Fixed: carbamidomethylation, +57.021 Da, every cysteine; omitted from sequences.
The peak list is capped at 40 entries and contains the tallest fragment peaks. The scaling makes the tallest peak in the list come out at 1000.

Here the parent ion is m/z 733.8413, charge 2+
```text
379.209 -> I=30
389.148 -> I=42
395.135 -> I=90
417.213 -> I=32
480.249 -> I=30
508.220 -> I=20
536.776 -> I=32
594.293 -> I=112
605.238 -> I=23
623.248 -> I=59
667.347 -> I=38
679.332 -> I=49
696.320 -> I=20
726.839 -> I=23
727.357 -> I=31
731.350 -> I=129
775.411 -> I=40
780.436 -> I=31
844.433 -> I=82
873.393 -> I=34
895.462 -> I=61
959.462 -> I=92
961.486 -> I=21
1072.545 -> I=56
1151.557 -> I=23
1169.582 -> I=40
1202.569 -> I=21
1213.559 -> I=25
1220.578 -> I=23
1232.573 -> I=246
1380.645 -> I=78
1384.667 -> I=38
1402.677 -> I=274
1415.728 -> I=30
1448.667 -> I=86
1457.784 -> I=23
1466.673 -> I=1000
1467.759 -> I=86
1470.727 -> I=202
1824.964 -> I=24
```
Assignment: SFCLDIHNM[Oxidation]SVK
Estimated confidence: 99%
Mods: oxidation on M9; Monoisotopic mass: 1465.6694 Da; Precursor mass error: -0.9 ppm; Explained intensity: 64%; Bonds covered: 7 of 11; Protein match: 26S proteasome non-ATPase regulatory subunit 3 (Psmd3, P14685); Protein's organism: Mus musculus
Fragment annotation:
1466.673	p
1232.573	y10
731.350	y6
594.293	y5
959.462	y8
395.135	b3
844.433	y7
895.462	y8-CH4SO
623.248	b5
1072.545	y9
389.148	CLD internal
667.347	y6-CH4SO
873.393	b7
536.776	y9^2
780.436	y7-CH4SO
480.249	y4
605.238	b5-H2O
508.220	b4

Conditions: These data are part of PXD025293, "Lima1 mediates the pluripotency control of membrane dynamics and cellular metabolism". The analysed material came from Mus musculus. Conditions of this sample: treatment: proximity-dependent biotinylation of Lima1 interactors; extract: anti-biotin antibody enrichment of biotinylated peptides. Proteolysis was carried out with trypsin. Mass spectrometer: timsTOF Pro. These are deconvoluted peaks, so an ion of higher charge, the precursor included, can appear at its 1+ m/z.